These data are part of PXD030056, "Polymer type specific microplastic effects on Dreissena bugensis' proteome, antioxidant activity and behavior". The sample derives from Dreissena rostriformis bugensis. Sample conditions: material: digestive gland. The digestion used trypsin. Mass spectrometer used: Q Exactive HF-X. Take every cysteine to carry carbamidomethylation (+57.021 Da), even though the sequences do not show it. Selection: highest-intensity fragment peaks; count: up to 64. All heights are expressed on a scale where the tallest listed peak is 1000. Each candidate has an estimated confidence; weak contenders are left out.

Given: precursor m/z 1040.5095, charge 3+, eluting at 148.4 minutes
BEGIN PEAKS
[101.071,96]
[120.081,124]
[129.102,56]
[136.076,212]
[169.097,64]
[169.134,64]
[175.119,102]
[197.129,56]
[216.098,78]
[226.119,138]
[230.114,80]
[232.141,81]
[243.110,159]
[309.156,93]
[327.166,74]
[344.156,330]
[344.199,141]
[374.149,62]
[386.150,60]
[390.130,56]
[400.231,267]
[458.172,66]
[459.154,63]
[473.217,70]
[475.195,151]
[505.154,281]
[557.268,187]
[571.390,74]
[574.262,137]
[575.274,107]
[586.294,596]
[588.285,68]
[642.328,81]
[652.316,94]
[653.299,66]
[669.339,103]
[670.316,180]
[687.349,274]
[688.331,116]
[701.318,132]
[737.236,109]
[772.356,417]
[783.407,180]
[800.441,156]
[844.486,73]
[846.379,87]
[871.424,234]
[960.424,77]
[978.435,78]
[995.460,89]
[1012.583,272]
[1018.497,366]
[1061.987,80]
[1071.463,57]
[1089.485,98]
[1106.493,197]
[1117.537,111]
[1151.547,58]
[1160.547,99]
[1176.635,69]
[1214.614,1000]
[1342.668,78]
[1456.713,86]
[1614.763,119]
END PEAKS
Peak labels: y1 175.12, y4 400.23, y6 586.29, y7 701.32, y8 772.36, y9 871.42, y10 1018.50, y12 1214.61, y13 1342.67, y14 1456.71, y16 1614.76, y23^2+ 1160.55, b2 216.10, b3 344.16, b4 475.20, b5 574.26, b6 687.35, b7 800.44, y23-18^2+ 1151.55, b4-17 458.17, b6-18 669.34, b6-17 670.32, b7-17 783.41, internal PA 169.10, internal PV-28 169.13, internal PV 197.13, internal QP 226.12, internal AGT 230.11, internal NQ 243.11, internal PAGT 327.17, internal MVL 344.20, internal NQM 374.15, internal NQMV 473.22, imm(Q) 101.07, imm(F) 120.08
Putative IDs: {"TNQMVLIPAGTFTMGTNQPVFVADGEGPAR": "99%"}
Modified residues: none
Precursor mass error: -4.8 ppm
Backbone bonds with an ion: 17 of 29
Measured neutral mass: 3118.507 Da
Stretches of unproven order: T1-N2, P8-M14, G15-T16, P19-V20, G25-E26, G27-A29